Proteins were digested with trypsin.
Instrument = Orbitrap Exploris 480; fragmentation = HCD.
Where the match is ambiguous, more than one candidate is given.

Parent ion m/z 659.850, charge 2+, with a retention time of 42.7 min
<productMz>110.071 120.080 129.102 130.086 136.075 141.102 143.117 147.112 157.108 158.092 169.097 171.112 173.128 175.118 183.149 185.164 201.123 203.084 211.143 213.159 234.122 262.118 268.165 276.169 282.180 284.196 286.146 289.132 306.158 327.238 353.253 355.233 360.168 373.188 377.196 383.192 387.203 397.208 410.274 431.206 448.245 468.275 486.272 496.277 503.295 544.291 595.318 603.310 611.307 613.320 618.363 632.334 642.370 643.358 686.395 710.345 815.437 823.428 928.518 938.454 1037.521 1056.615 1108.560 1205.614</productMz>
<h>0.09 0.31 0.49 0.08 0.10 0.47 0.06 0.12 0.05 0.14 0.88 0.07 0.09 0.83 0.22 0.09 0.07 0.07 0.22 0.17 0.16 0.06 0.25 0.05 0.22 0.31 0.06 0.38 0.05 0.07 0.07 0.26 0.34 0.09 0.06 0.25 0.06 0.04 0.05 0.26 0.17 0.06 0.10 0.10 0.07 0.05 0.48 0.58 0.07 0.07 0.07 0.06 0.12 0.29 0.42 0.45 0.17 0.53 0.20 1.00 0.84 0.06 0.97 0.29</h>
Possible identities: {"IPAVDLDFSVSR": "secure, 99%"}
Modifications: none; Formula: C59H95N15O19; Backbone bonds with an ion: 9 of 11; Stretches of unproven order: S9-S11
Assignments: 120.08 [imm F]; 141.10 [int(PA-CO)]; 143.12 [int(AV-CO)]; 157.11 [y1-H2O+]; 158.09 [y1-NH3+]; 169.10 [int(PA)]; 171.11 [int(AV)]; 175.12 [y1+]; 183.15 [a2+]; 211.14 [b2+]; 268.17 [int(PAV)]; 282.18 [b3+]; 383.19 [int(PAVD)]; 448.25 [y4+]; 496.28 [b5+]; 595.32 [y5+]; 603.31 [y11++]; 710.35 [y6+]; 823.43 [y7+]; 938.45 [y8+]; 1037.52 [y9+]; 1108.56 [y10+]; 1205.61 [y11+]